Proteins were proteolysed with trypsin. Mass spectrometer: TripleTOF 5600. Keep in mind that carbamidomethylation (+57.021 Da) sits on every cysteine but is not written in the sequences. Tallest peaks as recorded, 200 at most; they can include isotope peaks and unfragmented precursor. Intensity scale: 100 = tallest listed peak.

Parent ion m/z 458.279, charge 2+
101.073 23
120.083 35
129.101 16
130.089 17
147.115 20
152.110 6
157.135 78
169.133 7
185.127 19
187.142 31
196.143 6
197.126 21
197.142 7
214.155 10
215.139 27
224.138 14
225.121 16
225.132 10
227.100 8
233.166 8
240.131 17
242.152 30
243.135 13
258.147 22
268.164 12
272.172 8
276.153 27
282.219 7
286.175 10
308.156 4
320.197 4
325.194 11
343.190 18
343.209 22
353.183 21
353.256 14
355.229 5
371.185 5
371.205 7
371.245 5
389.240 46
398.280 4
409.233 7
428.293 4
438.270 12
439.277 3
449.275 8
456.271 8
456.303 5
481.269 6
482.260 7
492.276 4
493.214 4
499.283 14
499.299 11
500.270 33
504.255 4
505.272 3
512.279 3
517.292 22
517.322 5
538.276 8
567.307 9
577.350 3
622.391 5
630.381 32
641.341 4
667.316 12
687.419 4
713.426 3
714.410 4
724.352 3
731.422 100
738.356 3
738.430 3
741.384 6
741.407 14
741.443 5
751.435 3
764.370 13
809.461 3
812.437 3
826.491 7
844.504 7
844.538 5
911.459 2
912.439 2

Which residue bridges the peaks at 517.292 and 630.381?
Gap of 113.089 observed, consistent with residue mass 113.084 for leucine or isoleucine (L/I).

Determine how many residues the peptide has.
Peptide length = 8 residues.

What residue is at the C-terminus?
Lysine, symbol K.

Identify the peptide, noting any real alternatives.
ALTLQLEK
Estimated probability: 99%
Not ruled out: n/a

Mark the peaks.
- y1-H2O+, 129.101
- y1-NH3+, 130.089
- y1+, 147.115
- a2+, 157.135
- b2+, 185.127
- int LT-CO, 187.142
- int LT-H2O, 197.126
- int LT, 215.139
- y2-H2O+, 258.147
- b3-H2O+, 268.164
- y2+, 276.153
- b3+, 286.175
- int LQL, 355.229
- y3+, 389.240
- prec-H2O++, 449.275
- y4-H2O+, 499.283
- y4-NH3+, 500.270
- y4+, 517.292
- b6-H2O+, 622.391
- y5+, 630.381
- y6-H2O+, 713.426
- y6-NH3+, 714.410
- y6+, 731.422
- b7-H2O+, 751.435
- y7-H2O+, 826.491
- y7+, 844.504